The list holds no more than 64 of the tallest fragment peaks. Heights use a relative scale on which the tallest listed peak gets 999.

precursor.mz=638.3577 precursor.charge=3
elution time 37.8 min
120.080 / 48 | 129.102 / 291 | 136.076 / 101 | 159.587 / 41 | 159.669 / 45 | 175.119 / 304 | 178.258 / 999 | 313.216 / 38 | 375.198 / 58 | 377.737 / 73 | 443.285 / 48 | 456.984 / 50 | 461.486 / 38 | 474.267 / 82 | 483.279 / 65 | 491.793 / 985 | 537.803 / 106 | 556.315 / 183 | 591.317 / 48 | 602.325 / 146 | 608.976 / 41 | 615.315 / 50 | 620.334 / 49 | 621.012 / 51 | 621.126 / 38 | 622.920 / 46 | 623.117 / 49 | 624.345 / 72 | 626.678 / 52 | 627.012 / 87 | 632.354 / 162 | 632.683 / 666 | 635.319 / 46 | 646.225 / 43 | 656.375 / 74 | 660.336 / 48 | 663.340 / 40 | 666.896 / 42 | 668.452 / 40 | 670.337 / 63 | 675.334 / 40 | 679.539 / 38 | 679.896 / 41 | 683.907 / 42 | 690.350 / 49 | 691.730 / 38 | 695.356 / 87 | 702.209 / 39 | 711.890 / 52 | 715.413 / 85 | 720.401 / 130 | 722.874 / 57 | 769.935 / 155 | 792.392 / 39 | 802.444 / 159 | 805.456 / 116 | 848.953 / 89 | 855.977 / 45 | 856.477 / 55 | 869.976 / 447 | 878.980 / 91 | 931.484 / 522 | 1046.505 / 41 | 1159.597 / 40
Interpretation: AKLRRELDESLQVAER, 99%
Chemical formula: C80H141N27O27; Calculated monoisotopic mass: 1912.0490 Da; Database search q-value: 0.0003; From protein: Clusterin (CLU, P10909); Protein positions: 321-336; Taxon: Homo sapiens; Neutral mass: 1912.051 Da
Peak annotations:
491.793: b8^2
632.683: prec-17^3
931.484: y8
869.976: b15^2
175.119: y1
556.315: b9^2
632.354: prec-18^3
802.444: y7
769.935: b13^2
602.325: y5
720.401: b12^2
805.456: b14^2
848.953: y14-17^2
715.413: y6
474.267: y4
656.375: b11^2
377.737: b6^2
483.279: b8-17^2
375.198: y3
722.874: y12^2
711.890: b12-17^2
591.317: b10-17^2
1046.505: y9
1159.597: y10
313.216: b5^2

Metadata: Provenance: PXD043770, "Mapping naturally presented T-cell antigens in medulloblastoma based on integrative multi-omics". The sample material stems from Homo sapiens. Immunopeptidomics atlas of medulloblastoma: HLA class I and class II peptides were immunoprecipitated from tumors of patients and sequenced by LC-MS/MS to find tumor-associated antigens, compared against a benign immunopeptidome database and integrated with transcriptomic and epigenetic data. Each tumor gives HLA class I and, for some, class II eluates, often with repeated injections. Experimental condition: material: brain tumor tissue; clinical group: medulloblastoma; extract: HLA class II immunoprecipitation (Tü39 and L243). Prep note: protease digestion skipped. The fragmentation method was HCD, and the measurements were made on Orbitrap Fusion Lumos.